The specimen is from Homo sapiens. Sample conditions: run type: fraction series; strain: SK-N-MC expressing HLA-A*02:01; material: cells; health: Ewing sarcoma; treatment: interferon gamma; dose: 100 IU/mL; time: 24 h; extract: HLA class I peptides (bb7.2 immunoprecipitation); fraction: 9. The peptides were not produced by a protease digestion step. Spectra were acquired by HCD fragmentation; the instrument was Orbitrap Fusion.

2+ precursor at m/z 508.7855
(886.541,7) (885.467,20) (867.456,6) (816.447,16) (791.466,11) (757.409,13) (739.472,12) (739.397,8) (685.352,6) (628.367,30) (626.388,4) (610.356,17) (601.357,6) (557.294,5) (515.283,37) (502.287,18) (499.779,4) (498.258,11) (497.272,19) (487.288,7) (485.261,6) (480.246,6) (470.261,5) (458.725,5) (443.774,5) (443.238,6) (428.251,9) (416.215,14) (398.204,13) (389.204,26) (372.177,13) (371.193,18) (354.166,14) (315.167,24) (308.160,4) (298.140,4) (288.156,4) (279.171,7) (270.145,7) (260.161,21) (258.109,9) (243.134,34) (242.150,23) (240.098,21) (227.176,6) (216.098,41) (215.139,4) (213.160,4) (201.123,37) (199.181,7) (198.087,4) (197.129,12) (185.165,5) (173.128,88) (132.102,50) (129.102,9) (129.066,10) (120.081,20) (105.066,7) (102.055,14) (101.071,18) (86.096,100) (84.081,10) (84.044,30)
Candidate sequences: {"SISQVIEQL": "confident"}
Molecular formula: C44H77N11O16 | Cleavages seen: 7 of 8 | Organism: Homo sapiens | Neutral mass: 1015.556 Da
Fragment matches: immonium E-H2O (84.044); immonium L/I (86.096); immonium Q (101.071); immonium E (102.055); y1 (132.102); a2 (173.128); internal VI-CO (185.165); internal SQ-H2O (198.087); b2 (201.123); internal VI (213.160); internal SQ (216.098); internal EQ-H2O (240.098); y2-H2O (242.150); y2-NH3 (243.134); internal EQ (258.109); y2 (260.161); b3-H2O (270.145); b3 (288.156); internal SQV (315.167); y3-H2O (371.193); y3-NH3 (372.177); y3 (389.204); b4-H2O (398.204); b4 (416.215); internal ISQV (428.251); internal QVIE (470.261); y4-NH3 (485.261); a5 (487.288); b5-H2O (497.272); b5-NH3 (498.258); prec-H2O^2 (499.779); y4 (502.287); b5 (515.283); y5 (601.357); b6-H2O (610.356); b6 (628.367); b7-H2O (739.397); b7 (757.409); y7 (816.447); b8-H2O (867.456); b8 (885.467)